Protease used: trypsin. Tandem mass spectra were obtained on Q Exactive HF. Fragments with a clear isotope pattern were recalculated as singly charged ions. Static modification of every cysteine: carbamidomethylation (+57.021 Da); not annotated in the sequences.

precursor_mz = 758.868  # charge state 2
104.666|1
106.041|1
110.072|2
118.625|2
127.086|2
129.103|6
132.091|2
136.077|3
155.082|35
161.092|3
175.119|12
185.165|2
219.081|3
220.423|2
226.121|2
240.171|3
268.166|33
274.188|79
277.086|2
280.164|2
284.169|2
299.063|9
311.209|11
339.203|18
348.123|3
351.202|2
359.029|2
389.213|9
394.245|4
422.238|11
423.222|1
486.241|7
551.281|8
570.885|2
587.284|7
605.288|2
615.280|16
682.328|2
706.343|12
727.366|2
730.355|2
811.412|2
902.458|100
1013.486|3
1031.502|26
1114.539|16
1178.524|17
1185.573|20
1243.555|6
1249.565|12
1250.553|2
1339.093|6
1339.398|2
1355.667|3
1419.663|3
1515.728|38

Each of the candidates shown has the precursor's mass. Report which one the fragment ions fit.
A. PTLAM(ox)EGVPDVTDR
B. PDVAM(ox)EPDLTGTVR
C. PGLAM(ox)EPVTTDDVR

C: PGLAM(ox)EPVTTDDVR. Match counts for b and y ions: 3 for A, 4 for B and 18 for C.

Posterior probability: 99%
Assigned peaks:
175.119  y1
274.188  y2
389.213  y3
605.288  y5
706.343  y6
902.458  y8
1031.502  y9
1178.524  y10
1249.565  y11
1419.663  y13
155.082  b2
268.166  b3
339.203  b4
486.241  b5
615.280  b6
811.412  b8
1013.486  b10
1243.555  b12
587.284  y5-H2O
1114.539  y10-CH4SO
1185.573  y11-CH4SO
422.238  b5-CH4SO
551.281  b6-CH4SO
127.086  a2
240.171  a3
311.209  a4
219.081  int. AM(ox)
277.086  int. M(ox)E
348.123  int. AM(ox)E